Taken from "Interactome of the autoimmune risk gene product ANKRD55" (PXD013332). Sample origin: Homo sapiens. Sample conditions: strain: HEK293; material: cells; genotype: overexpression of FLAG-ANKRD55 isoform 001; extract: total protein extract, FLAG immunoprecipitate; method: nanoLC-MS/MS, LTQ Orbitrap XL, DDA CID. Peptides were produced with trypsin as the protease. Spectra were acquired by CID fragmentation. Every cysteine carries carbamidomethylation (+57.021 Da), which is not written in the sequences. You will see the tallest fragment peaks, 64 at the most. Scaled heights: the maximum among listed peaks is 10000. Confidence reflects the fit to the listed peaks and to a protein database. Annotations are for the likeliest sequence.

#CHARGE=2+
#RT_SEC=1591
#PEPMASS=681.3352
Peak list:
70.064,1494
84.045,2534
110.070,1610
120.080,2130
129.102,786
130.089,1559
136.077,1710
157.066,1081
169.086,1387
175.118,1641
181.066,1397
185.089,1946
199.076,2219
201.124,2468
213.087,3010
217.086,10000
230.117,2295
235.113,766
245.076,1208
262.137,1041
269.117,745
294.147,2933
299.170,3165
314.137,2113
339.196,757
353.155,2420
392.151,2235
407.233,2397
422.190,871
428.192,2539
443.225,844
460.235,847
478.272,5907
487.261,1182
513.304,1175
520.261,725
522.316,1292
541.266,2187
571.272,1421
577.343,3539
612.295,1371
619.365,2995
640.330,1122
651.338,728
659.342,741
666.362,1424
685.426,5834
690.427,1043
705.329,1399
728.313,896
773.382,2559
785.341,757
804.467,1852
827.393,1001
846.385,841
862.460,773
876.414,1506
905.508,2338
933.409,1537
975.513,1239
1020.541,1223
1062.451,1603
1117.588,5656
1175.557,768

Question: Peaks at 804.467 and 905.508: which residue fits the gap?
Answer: The distance between the peaks is 101.041, which fits the residue mass of threonine (T), 101.048.

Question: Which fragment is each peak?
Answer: y2 294.15; y3 407.23; y4 478.27; y5 577.34; y6 690.43; y7 804.47; y8 905.51; y9 1020.54; y10 1117.59; b2 245.08; b7 785.34; y1-H2O 129.10; y1-NH3 130.09; a2 217.09; a3 314.14; internal PDTNL 541.27; internal PDTNLV 640.33; imm P 70.06; imm E-H2O 84.05

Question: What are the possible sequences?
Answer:
1) DEPDTNLVALM[Oxidation]K - 0.99